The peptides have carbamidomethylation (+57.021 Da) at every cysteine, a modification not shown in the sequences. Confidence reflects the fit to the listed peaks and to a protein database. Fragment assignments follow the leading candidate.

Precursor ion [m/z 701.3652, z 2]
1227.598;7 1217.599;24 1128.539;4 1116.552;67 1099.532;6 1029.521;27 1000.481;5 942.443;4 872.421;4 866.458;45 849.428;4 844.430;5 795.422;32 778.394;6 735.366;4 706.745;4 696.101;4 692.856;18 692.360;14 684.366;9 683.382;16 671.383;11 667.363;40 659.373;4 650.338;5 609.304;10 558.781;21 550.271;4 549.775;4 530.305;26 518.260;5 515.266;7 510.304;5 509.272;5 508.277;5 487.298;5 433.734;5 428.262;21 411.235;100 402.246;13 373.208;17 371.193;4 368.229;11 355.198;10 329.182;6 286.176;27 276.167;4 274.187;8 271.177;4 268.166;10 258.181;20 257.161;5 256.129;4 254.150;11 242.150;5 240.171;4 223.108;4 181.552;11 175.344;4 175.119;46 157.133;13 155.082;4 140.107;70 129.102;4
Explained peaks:
157.133  a1
175.119  y1
257.161  y2-NH3
258.181  a2
268.166  b2-H2O
274.187  y2
286.176  b2
355.198  b3-H2O
373.208  b3
402.246  y3
433.734  y7^2+
515.266  y8^2+
518.260  b4-H2O
530.305  y4
549.775  y9-H2O^2+
550.271  y9-NH3^2+
558.781  y9^2+
609.304  y10^2+
650.338  y5-NH3
667.363  y5
692.360  precursor-H2O^2+
692.856  precursor-NH3^2+
735.366  b6
778.394  y6-NH3
795.422  y6
844.430  a7
849.428  y7-NH3
866.458  y7
872.421  b7
1000.481  b8
1029.521  y8
1099.532  y9-NH3
1116.552  y9
1128.539  b9
1217.599  y10
Shortlist:
#1 K(prop)TSYAQHQQVR 75%
#2 (prop)-KTSYAQHQQVR 15%
Positional isomers that this scan does not fully resolve.
Source protein: Small ribosomal subunit protein eS1 (RPS3A, P61247); Residues: 152-162; Taxon: Homo sapiens

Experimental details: Species in the dataset: Escherichia coli and Homo sapiens. Sample details: strain: A549; material: cells; treatment: 4% formaldehyde fixation; dose: 1 mM labeling reagent; time: 30 min labeling; medium: Ham's F-12K with 10% FBS. The peptides come from proteins digested with trypsin. Spectra from Orbitrap Eclipse, fragmentation method HCD.